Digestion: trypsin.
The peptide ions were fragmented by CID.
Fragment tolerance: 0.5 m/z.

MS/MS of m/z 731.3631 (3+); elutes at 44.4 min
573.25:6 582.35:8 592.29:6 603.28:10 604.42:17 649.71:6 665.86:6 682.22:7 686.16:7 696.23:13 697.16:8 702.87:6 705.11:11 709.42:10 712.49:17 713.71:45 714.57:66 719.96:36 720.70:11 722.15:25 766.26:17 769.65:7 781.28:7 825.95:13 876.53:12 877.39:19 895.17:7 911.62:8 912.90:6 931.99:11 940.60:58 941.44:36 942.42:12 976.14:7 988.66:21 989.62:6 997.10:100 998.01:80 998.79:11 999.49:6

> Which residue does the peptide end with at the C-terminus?
K = lysine.

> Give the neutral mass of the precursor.
M = (m/z − 1.00728) × 3 = 2191.067 Da.

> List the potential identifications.
AQLGATLNHYNNEYGNAITK
Probability correct: 99%

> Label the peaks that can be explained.
603.28: y6, 766.26: y7, 712.49: y12++, 825.95: y14++, 876.53: y15++, 940.60: y17++, 997.10: y18++, 592.29: b11++, 713.71: b13++, 877.39: y8-H2O